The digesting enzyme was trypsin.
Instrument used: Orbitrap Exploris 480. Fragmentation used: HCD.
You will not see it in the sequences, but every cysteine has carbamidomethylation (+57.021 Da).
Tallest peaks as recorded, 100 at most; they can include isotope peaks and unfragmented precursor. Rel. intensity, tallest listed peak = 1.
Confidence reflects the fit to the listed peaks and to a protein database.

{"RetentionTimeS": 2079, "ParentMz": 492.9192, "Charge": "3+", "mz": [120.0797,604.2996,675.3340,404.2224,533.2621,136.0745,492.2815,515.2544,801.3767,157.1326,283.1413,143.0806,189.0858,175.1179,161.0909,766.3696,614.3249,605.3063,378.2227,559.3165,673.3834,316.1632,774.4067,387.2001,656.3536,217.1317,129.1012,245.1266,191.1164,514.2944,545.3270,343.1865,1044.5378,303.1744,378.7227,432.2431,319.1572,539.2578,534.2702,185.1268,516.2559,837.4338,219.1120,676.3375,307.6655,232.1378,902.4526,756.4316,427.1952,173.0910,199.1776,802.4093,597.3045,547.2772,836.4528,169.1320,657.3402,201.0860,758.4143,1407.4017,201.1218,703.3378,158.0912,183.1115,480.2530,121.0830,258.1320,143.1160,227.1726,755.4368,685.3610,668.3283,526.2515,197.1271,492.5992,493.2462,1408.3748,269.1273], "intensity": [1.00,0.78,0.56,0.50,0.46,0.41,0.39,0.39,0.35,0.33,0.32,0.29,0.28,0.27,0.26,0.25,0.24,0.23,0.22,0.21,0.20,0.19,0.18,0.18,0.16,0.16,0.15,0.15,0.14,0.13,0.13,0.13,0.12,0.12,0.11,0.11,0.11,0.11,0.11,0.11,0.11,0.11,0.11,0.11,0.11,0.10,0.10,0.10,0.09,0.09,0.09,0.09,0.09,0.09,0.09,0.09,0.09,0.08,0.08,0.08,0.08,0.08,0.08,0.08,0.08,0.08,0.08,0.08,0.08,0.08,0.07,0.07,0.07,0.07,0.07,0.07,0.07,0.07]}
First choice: STPFAAQVAAETAGR
Est. probability: 99%
Modified residues: none
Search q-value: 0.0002
Marked peaks:
immonium F 120.0797
y6+ 604.2996
y7+ 675.3340
y4+ 404.2224
y5+ 533.2621
y5-H2O+ 515.2544
internal AA 143.0806
b2+ 189.0858
y1+ 175.1179
a2+ 161.0909
internal PFAAQV 614.3249
y6+ M+1 605.3063
internal PFA 316.1632
y8+ 774.4067
y4-NH3+ 387.2001
internal PF-CO 217.1317
internal PF 245.1266
internal FA-CO 191.1164
y11+ 1044.5378
y3+ 303.1744
y5+ M+1 534.2702
y5-H2O+ M+1 516.2559
internal FA 219.1120
y7+ M+1 676.3375
y2+ 232.1378
y9+ 902.4526
internal TA 173.0910
b8+ 802.4093
internal AE 201.0860
b7+ 703.3378
y1-NH3+ 158.0912
immonium F M+1 121.0830
y5-H2O++ 258.1320